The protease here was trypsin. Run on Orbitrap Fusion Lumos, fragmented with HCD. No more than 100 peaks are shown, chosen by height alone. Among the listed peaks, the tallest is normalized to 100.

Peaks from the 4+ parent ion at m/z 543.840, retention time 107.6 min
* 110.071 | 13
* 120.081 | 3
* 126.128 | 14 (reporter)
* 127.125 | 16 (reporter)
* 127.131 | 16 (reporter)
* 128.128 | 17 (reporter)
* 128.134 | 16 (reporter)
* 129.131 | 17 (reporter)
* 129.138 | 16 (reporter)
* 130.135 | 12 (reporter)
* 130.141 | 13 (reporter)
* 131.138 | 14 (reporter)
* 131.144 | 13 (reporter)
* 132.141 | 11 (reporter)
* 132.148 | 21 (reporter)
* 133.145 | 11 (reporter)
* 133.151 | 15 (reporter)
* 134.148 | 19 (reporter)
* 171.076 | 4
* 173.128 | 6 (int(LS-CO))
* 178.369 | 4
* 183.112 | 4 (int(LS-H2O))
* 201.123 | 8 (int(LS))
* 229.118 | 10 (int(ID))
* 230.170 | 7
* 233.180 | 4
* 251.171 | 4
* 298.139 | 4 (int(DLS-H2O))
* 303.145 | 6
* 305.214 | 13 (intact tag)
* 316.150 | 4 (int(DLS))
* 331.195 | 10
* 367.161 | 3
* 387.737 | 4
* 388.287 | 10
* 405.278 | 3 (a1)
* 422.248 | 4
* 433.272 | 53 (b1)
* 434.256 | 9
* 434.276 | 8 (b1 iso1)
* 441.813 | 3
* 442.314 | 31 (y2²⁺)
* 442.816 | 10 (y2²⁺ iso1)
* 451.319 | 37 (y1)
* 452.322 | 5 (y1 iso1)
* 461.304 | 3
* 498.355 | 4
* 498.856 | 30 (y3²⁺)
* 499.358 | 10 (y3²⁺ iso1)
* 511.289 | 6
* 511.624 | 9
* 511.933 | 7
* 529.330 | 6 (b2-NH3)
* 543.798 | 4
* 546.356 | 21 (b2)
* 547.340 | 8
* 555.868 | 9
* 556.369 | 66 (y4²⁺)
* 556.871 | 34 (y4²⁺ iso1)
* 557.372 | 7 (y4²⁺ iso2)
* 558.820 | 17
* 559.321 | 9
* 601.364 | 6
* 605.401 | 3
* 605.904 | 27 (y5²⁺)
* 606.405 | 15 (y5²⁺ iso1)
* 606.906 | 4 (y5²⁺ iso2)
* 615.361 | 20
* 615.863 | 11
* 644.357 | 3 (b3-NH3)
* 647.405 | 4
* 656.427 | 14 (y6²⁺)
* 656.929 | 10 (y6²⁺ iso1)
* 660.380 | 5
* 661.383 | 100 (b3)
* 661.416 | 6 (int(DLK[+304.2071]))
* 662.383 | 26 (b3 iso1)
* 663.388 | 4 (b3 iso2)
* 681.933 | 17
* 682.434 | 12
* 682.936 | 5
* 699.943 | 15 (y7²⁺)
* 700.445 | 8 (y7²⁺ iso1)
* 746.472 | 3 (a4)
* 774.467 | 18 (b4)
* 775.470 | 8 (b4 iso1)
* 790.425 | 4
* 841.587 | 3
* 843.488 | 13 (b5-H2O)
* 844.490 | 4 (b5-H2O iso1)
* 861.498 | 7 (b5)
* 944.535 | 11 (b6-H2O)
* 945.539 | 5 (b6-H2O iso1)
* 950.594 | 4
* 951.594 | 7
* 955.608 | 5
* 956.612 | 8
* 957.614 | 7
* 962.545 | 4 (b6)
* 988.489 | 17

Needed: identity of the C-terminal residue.
It is lysine (K).

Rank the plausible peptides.
[+304.2071]-QIDLSTVDLK[+304.2071]K[+304.2071]
Confidence in the match: 99%

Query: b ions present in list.
b1, b2, b3, b4, b5 and b6.

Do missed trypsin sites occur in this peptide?
Total missed: 1 (after K10).

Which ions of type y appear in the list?
y1, y2, y3, y4, y5, y6 and y7.